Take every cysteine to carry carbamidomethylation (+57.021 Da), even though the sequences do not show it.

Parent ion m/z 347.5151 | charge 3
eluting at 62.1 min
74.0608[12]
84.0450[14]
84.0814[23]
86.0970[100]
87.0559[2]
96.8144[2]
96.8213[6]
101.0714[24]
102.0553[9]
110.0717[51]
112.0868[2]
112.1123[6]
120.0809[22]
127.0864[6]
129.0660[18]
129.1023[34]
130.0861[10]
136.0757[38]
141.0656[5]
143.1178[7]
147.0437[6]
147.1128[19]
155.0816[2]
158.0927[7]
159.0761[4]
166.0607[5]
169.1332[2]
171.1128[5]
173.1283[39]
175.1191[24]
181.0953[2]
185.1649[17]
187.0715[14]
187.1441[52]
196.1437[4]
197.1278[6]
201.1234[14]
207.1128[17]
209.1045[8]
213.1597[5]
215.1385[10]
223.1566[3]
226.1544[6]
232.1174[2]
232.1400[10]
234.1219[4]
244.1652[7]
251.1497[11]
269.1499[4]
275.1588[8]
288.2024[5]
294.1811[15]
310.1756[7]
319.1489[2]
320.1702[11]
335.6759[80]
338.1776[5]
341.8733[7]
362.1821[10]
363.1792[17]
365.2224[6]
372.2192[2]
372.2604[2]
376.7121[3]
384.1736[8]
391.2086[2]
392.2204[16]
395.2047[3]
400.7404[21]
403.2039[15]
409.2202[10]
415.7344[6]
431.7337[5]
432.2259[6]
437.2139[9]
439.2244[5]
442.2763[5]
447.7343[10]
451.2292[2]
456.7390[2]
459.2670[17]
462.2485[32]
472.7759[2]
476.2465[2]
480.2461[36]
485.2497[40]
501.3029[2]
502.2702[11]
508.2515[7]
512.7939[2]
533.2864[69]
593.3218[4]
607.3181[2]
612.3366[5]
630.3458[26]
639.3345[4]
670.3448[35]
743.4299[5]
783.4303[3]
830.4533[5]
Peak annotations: [(86.0970, "imm(L/I)"), (335.6759, "y6++"), (533.2864, "y5"), (110.0717, "imm(H)"), (485.2497, "y9++"), (670.3448, "y6"), (462.2485, "y4"), (101.0714, "a2"), (175.1191, "y1"), (129.0660, "b2"), (363.1792, "y3"), (392.2204, "y7++"), (84.0450, "imm(E-H2O)"), (187.0715, "internal-GE"), (251.1497, "internal-IH"), (232.1400, "y2"), (447.7343, "y8-H2O++"), (102.0553, "imm(E)"), (437.2139, "internal-GEIH"), (209.1045, "internal-HA"), (158.0927, "y1-NH3"), (508.2515, "b5"), (143.1178, "internal-AV-CO"), (171.1128, "internal-AV"), (159.0761, "internal-GE-CO"), (223.1566, "internal-IH-CO"), (783.4303, "y7"), (456.7390, "y8++"), (451.2292, "internal-EIHA"), (476.2465, "y9-H2O++"), (112.0868, "imm(R-NH3)")]
Putative IDs: {"AGEIHAVMGR": 0.99}
Elemental formula: C43H73N15O13S | Calculated mass: 1039.5233 Da | Precursor error: +0.2 ppm | Intensity explained: 48% | Bonds covered: 9 of 9 | Neutral mass: 1039.523 Da

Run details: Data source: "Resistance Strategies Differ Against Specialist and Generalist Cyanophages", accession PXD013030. Conditions of this sample: organism: Synechococcus; treatment: uninfected. The proteins were cleaved with trypsin. Fragmentation: HCD; instrument: Q Exactive.